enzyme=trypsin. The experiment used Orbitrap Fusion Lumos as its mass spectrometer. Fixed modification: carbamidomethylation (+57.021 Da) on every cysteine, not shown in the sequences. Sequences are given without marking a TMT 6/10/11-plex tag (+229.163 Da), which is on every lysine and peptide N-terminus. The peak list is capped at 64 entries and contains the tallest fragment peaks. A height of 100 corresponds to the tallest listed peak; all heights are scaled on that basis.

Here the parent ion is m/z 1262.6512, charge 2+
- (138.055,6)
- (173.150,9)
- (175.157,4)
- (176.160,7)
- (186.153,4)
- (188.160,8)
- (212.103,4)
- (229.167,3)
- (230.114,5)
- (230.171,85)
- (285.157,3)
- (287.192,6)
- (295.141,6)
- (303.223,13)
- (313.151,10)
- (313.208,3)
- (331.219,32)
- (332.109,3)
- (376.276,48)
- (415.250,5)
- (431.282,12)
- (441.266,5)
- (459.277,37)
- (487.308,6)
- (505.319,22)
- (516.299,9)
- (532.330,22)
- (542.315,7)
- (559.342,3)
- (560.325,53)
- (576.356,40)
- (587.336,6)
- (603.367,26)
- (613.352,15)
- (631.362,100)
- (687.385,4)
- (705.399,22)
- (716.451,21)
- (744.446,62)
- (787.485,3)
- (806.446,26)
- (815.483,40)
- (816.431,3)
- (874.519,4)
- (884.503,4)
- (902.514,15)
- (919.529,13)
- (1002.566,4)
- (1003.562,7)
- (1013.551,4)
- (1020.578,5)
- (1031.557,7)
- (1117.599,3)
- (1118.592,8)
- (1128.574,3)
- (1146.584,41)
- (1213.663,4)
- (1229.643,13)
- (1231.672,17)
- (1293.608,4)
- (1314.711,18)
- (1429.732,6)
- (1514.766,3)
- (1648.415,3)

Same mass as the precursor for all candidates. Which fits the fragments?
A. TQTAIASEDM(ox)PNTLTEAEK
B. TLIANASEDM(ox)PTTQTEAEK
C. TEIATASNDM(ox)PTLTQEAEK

TQTAIASEDM(ox)PNTLTEAEK, labeled A.

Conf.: firm, 99%
What each peak is: b4 = 631.36, tag ion = 230.17, b5 = 744.45, b3 = 560.33, y1 = 376.28, b9 = 1146.58, b6 = 815.48, y3 = 576.36, b2 = 459.28, b1 = 331.22, y5 = 806.45, a4 = 603.37, y2 = 505.32, y4 = 705.40, a3 = 532.33, a5 = 716.45, y10-CH4SO = 1314.71, y9 = 1231.67, b7 = 902.51, b4-H2O = 613.35, y6 = 919.53, a1 = 303.22, a2 = 431.28, int. PNT = 313.15, a9 = 1118.59, b3-H2O = 542.32, a8 = 1003.56, b8 = 1031.56, int. PNT-H2O = 295.14, y11-CH4SO = 1429.73, y2-H2O = 487.31, y7 = 1020.58, int. QT = 230.11, b2-H2O = 441.27, int. PN = 212.10, y7-H2O = 1002.57, y4-H2O = 687.39, b8-H2O = 1013.55, y9-H2O = 1213.66, b7-H2O = 884.50, a7 = 874.52, a6 = 787.49, int. SED = 332.11, y8-NH3 = 1117.60, b9-H2O = 1128.57